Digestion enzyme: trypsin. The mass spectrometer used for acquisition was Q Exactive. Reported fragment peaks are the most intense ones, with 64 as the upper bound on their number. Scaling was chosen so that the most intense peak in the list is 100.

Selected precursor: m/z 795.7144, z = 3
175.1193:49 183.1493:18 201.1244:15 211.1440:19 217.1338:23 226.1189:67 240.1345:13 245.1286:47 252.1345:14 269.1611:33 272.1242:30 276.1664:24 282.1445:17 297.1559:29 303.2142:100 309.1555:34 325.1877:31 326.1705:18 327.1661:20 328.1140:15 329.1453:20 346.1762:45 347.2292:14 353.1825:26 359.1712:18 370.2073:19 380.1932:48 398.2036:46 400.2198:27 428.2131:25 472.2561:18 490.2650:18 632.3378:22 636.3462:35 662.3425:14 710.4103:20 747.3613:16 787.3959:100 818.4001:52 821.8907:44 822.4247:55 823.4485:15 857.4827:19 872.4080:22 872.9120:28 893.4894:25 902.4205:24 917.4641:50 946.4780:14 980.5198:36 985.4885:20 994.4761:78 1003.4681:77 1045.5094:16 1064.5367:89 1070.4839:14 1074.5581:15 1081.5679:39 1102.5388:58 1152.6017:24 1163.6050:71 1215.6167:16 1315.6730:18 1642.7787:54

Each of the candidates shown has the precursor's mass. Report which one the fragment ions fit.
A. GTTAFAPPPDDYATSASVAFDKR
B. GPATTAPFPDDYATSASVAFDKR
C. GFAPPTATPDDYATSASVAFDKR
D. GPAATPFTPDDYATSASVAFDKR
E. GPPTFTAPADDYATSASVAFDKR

D fits best.

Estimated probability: 99%
Interpreted peaks: 175.1193 = y1 | 303.2142 = y2 | 636.3462 = y5 | 893.4894 = y8 | 980.5198 = y9 | 1081.5679 = y10 | 1152.6017 = y11 | 1315.6730 = y12 | 1642.7787 = y15 | 821.8907 = y15(2+) | 872.4080 = y16(2+) | 994.4761 = y18(2+) | 226.1189 = b3 | 297.1559 = b4 | 398.2036 = b5 | 1070.4839 = b11 | 1064.5367 = y10-NH3 | 380.1932 = b5-H2O | 822.4247 = b9-H2O | 269.1611 = a4 | 370.2073 = a5 | 217.1338 = int(PF-CO) | 240.1345 = int(PAA) | 245.1286 = int(PF) | 328.1140 = int(PDD) | 346.1762 = int(TPF) | 872.9120 = y16(2+) M+1